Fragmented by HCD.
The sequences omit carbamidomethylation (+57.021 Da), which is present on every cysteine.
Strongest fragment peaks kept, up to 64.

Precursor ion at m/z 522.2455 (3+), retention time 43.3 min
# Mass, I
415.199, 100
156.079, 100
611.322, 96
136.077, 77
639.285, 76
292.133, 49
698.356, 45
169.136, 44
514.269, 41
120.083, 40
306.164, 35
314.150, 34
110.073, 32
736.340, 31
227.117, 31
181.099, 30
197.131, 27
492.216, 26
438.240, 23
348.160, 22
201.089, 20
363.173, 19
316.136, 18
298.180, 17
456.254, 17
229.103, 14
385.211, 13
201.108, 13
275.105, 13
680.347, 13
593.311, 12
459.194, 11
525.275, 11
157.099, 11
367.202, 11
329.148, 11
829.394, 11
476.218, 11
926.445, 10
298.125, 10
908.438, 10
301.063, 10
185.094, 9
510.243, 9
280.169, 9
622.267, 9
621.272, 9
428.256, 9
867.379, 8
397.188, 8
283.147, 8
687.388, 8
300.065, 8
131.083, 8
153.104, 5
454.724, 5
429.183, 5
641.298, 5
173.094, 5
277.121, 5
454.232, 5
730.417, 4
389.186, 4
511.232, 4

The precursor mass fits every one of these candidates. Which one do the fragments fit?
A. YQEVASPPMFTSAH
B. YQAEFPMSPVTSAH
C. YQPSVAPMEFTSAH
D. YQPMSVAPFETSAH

Option B. Matched b and y ions: 5 for A, 16 for B, 7 for C and 6 for D.

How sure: high
Explained peaks:
y1	156.079
y2	227.117
y3	314.150
y4	415.199
y5	514.269
y6	611.322
y6^2	306.164
y7	698.356
y8	829.394
y9	926.445
b2	292.133
b3	363.173
b4	492.216
b5	639.285
b6	736.340
b7	867.379
y4-H2O	397.188
y6-H2O	593.311
y7-H2O	680.347
y9-H2O	908.438
y9-H2O^2	454.724
b2-NH3	275.105
b5-H2O	621.272
internal SP-CO	157.099
internal PV-CO	169.136
internal AE-CO	173.094
internal SP	185.094
internal PV	197.131
internal AE	201.089
internal PM-CO	201.108
internal PM	229.103
internal EF	277.121
internal PVT-H2O	280.169
internal PMS-H2O	298.125
internal PVT	298.180
internal PMS	316.136
internal QAE	329.148
internal AEF	348.160
internal SPVT	385.211
internal PVTSA	456.254
internal QAEF	476.218
Imm-H	110.073
Imm-F	120.083
Imm-Y	136.077